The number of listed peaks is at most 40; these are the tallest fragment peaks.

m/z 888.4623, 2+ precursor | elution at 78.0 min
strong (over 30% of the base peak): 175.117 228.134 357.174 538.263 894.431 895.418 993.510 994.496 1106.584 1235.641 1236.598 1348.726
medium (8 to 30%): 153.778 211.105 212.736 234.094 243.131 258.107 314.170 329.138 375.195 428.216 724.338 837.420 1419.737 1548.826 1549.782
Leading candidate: VQEALEIVGLADYAER [confident]
PTMs: none; Mass error: -0.0 ppm; Protein: Manganese ABC transporter, ATP-binding protein (psaB, A0A0H2UR84); Residues: 114-129; Order taken from the database: V1-Q2, A11-D12, A14-E15
Explained peaks: 175.117 -> y1, 375.195 -> y3, 538.263 -> y4, 724.338 -> y6, 837.420 -> y7, 894.431 -> y8, 993.510 -> y9, 1106.584 -> y10, 1235.641 -> y11, 1348.726 -> y12, 1419.737 -> y13, 228.134 -> b2, 357.174 -> b3, 428.216 -> b4, 211.105 -> b2-NH3, 258.107 -> internal QE, 314.170 -> internal EAL

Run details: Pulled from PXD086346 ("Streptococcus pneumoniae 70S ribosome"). Material from Streptococcus pneumoniae TIGR4 was analysed. Experimental condition: strain: TIGR4; material: purified 70S ribosome; genotype: wild type; extract: in-gel trypsin digest, three gel slices. For digestion, trypsin was used. Instrument for these spectra: Q Exactive HF.